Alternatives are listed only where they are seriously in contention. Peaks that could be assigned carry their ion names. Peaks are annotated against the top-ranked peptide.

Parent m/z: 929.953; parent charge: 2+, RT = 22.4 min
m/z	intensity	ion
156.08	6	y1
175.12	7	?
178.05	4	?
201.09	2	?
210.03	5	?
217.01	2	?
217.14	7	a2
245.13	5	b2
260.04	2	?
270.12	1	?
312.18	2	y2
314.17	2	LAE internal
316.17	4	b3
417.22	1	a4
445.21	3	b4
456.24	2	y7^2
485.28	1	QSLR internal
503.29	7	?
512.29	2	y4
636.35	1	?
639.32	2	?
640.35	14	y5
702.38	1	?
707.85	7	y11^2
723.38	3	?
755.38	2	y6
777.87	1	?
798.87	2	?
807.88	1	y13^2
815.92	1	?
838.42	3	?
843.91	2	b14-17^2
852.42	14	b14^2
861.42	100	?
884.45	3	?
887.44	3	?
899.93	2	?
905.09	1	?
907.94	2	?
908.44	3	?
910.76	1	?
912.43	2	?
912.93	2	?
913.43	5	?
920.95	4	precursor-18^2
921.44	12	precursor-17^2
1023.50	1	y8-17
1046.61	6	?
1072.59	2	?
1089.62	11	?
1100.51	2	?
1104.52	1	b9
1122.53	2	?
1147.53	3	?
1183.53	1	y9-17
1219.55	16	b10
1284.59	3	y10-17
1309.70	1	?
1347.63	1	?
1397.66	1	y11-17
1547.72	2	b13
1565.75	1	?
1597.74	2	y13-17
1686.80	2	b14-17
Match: MLAELTC[Carbamidomethyl]ERDQSLRH (confidence 99%)
Mods: carbamidomethylation on C7
Chemical formula: C75H127N25O26S2
Monoisotopic mass: 1857.8826 Da
Explained intensity: 38%
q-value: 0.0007
Species: Candidatus Nitrospira
Order not fixed by the main ion series: M1-L2, L5-E8, S12-L13

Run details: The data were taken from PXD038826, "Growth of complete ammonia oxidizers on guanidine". The sample was obtained from Candidatus Nitrospira inopinata. The digestion used trypsin. Data were collected with HCD fragmentation on Q Exactive HF.